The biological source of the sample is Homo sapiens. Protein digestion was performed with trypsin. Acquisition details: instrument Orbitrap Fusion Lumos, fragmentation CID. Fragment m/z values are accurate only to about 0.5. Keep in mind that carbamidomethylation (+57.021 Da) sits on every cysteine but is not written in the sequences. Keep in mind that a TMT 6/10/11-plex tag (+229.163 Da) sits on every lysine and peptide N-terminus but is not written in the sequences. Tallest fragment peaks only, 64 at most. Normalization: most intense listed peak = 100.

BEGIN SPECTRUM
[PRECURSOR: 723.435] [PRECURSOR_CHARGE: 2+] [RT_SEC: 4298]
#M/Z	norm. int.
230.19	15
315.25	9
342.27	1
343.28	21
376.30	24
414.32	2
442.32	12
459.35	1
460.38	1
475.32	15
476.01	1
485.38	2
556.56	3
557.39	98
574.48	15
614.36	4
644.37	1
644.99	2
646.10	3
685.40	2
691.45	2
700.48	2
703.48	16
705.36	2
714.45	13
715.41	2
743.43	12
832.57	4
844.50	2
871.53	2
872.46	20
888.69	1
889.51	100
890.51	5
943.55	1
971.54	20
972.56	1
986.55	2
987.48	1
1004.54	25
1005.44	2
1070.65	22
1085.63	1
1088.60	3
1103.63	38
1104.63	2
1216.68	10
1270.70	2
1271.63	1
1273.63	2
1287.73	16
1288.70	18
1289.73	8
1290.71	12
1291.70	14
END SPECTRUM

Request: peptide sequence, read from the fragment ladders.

Precursor: m/z 723.435; charge: 2+; neutral mass: 1444.855 Da.

y-ion series, C-terminus onward, starting at 19.018 (water plus a proton):
y1 376.30: +357.28 = K(+229.16)
y2 475.32: +99.02 = V
y3 574.48: +99.16 = V
y4 703.48: +129.00 = E
y5 832.57: +129.09 = E
y6 889.51: +56.94 = G
y7 1004.54: +115.03 = D
y8 1103.63: +99.09 = V
End of the y ladder to MH+: 342.23 = L/I with the terminal +229.16

b series, N-terminal end first, starting from the mass of a proton (1.007):
b1 343.28: +342.27 = L/I with the terminal +229.16
b2 442.32: +99.04 = V
b3 557.39: +115.07 = D
b4 614.36: +56.97 = G
b5 743.43: +129.07 = E
b6 872.46: +129.03 = E
b7 971.54: +99.08 = V
b8 1070.65: +99.11 = V
Spacing between the final b ion and MH+ minus water: 357.20 = K(+229.16)

Match = IVDGEEVVK, mass (calc.) = 1444.854 Da. The masses do not tell L from I, so that choice is not read from the ladders.

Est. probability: 0.99
Peak identities: y(1) = 376.30, y(2) = 475.32, y(3) = 574.48, y(4) = 703.48, y(5) = 832.57, y(6) = 889.51, y(7) = 1004.54, y(8) = 1103.63, b(1) = 343.28, b(2) = 442.32, b(3) = 557.39, b(4) = 614.36, b(5) = 743.43, b(6) = 872.46, b(7) = 971.54, b(8) = 1070.65, y(3)-H2O = 556.56, y(6)-H2O = 871.53, y(7)-H2O = 986.55, y(8)-H2O = 1085.63, a(1) = 315.25, a(2) = 414.32, prec-H2O^2 = 714.45, y(6) isotope = 890.51, b(7) isotope = 972.56, y(7) isotope = 1005.44, y(8) isotope = 1104.63